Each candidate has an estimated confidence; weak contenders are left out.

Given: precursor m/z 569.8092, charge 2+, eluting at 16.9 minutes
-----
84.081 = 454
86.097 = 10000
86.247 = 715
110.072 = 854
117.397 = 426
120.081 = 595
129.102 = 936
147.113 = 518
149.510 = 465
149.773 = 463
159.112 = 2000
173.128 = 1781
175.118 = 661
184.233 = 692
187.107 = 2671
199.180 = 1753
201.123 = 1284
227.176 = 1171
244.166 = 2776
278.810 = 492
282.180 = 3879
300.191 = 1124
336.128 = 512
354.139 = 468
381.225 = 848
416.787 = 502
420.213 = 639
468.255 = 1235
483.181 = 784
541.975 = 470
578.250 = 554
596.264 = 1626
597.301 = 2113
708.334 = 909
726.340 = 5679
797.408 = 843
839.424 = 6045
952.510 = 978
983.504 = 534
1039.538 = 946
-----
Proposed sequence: VSIIEESHPK
Confidence: 99%
Calculated monoisotopic mass: 1137.6030 Da; Intensity explained: 85%; Cleavages seen: 9 of 9; Source protein: Alpha-1,4 glucan phosphorylase (ASPBRDRAFT_671154, A0A1L9UPZ3); Organism: Aspergillus brasiliensis; Observed mass: 1137.604 Da
Explained peaks:
-----
84.081 = 454 "imm K-NH3"
86.097 = 10000 "imm L/I"
86.247 = 715 "?"
110.072 = 854 "imm H"
117.397 = 426 "?"
120.081 = 595 "?"
129.102 = 936 "y1-H2O"
147.113 = 518 "y1"
149.510 = 465 "?"
149.773 = 463 "?"
159.112 = 2000 "a2"
173.128 = 1781 "internal SI-CO"
175.118 = 661 "?"
184.233 = 692 "?"
187.107 = 2671 "b2"
199.180 = 1753 "internal II-CO"
201.123 = 1284 "internal SI"
227.176 = 1171 "internal II"
244.166 = 2776 "y2"
278.810 = 492 "?"
282.180 = 3879 "b3-H2O"
300.191 = 1124 "b3"
336.128 = 512 "internal ESH-H2O"
354.139 = 468 "internal ESH"
381.225 = 848 "y3"
416.787 = 502 "?"
420.213 = 639 "y7^2"
468.255 = 1235 "y4"
483.181 = 784 "internal EESH"
541.975 = 470 "?"
578.250 = 554 "?"
596.264 = 1626 "?"
597.301 = 2113 "y5"
708.334 = 909 "y6-H2O"
726.340 = 5679 "y6"
797.408 = 843 "?"
839.424 = 6045 "y7"
952.510 = 978 "y8"
983.504 = 534 "?"
1039.538 = 946 "y9"
-----

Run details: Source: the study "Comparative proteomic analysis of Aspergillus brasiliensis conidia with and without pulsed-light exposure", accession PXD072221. The material is from Aspergillus brasiliensis CBS 101740. Peptides were produced with trypsin as the protease. For these measurements the instrument was Q Exactive HF.